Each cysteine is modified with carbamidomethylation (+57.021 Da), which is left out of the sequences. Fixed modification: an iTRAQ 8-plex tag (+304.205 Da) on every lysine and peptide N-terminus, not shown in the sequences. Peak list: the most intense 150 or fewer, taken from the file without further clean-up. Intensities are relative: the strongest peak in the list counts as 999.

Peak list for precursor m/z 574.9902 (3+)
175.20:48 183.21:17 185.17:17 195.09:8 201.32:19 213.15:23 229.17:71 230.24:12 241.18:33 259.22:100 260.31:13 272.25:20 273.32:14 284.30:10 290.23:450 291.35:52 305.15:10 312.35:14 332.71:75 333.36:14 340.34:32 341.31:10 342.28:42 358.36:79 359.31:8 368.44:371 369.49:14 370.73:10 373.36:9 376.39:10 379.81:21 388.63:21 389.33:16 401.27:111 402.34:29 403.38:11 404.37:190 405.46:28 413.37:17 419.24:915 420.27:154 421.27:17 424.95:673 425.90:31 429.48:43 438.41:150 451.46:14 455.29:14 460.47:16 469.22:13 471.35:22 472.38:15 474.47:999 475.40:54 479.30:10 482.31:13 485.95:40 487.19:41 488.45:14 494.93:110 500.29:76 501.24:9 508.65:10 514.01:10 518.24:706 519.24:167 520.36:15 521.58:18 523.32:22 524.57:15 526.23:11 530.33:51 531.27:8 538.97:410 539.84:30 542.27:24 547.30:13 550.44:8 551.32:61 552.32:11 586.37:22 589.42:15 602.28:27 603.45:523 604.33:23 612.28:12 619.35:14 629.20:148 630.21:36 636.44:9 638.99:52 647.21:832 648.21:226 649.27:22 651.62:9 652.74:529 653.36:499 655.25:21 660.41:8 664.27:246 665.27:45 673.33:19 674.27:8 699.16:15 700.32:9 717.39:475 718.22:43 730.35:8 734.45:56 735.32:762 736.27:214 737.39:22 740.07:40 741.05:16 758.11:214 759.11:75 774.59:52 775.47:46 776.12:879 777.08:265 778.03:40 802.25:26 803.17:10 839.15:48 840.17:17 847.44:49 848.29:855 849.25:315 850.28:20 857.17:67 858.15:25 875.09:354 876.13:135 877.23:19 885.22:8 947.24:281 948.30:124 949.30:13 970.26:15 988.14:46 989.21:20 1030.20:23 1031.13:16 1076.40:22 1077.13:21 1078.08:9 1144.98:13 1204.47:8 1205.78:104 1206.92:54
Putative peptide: VFLALVEEVEDR
Probability: 99%
Formula: C71[13C]7H127N18[15N]O24
Calculated mass: 1721.9507 Da
Error: -1.1 ppm
Matched intensity: 74%
Backbone bonds with an ion: 10 of 11
From protein: Protein unc-45 homolog A (Unc45a, Q32PZ3)
Residues: 670-681
Measured neutral mass: 1721.949 Da
Stretches of unproven order: D11-R12
Fragment assignments: 474.47 is b_6^2+ | 419.24 is y_3 | 776.12 is y_6 | 848.29 is b_5 | 647.21 is y_5 | 735.32 is b_4 | 518.24 is y_4 | 652.74 is b_9^2+ | 603.45 is b_8^2+ | 717.39 is b_10^2+ | 290.23 is y_2 | 538.97 is b_7^2+ | 875.09 is y_7 | 849.25 is b_5 13C | 947.24 is b_6 | 777.08 is y_6 13C | 664.27 is b_3 | 648.21 is y_5 13C | 736.27 is b_4 13C | 758.11 is y_6-18 | 404.37 is b_1 | 519.24 is y_4 13C | 420.27 is y_3 13C | 438.41 is y_7^2+ | 629.20 is y_5-18 | 876.13 is y_7 13C | 948.30 is b_6 13C | 494.93 is y_8^2+ | 1205.78 is b_8 | 759.11 is y_6-18 13C | 551.32 is b_2 | 1206.92 is b_8 13C | 665.27 is b_3 13C | 405.46 is b_1 13C | 1076.40 is b_7 | 523.32 is a_2 | 388.63 is y_6^2+ | 552.32 is b_2 13C

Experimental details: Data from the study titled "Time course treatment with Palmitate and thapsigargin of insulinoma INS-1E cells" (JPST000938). Source organism: Rattus rattus. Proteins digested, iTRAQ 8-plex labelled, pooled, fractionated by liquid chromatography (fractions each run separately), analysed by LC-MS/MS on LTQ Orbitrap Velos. Recorded for this sample: material: INS-1E insulinoma cells; strain: INS-1E. Proteolytic enzyme: trypsin. Spectra were acquired by CID fragmentation; the instrument was LTQ Orbitrap Velos. Expect fragment mass errors of up to 0.5 m/z.